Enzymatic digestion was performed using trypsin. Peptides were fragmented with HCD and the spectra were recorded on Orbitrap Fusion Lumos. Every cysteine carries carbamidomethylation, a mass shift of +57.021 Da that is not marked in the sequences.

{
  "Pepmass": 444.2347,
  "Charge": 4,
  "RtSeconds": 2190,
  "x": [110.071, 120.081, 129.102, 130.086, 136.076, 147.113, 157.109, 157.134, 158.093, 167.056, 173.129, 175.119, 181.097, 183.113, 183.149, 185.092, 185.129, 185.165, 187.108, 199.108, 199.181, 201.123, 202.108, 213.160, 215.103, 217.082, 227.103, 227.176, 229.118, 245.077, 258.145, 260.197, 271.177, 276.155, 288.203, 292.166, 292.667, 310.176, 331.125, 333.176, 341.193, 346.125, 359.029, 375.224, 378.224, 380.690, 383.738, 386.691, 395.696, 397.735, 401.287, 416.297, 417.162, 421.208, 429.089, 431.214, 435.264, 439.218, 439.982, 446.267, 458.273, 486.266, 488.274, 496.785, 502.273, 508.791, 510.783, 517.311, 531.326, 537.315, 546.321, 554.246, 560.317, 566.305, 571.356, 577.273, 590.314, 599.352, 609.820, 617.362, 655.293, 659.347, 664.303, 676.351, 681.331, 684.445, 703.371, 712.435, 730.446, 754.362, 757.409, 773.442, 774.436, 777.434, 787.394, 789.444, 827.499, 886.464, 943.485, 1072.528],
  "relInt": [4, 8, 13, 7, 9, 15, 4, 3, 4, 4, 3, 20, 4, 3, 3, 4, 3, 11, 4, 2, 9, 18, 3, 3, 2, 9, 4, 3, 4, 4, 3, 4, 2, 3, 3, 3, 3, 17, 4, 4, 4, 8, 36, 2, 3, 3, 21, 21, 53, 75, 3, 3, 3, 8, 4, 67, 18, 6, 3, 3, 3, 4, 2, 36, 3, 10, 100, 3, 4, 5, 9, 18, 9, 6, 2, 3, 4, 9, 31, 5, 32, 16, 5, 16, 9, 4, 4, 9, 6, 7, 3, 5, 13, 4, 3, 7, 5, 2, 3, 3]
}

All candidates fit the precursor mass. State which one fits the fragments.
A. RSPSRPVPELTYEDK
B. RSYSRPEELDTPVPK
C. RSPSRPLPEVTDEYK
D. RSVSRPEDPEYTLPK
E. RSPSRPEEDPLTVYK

The answer is C, RSPSRPLPEVTDEYK.

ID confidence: very strong
Annotation: y1-H2O = 129.102; y1-NH3 = 130.086; Imm-Y = 136.076; y1 = 147.113; y2-H2O = 292.166; b5++ = 292.667; y2 = 310.176; b3 = 341.193; int. TDE = 346.125; b7++ = 397.735; y3-H2O = 421.208; y3 = 439.218; precursor-NH3++++ = 439.982; b8++ = 446.267; b9-NH3++ = 502.273; b9++ = 510.783; y4 = 554.246; b10++ = 560.317; y5 = 655.293; b12-H2O++ = 659.347; y6 = 754.362; b7-NH3 = 777.434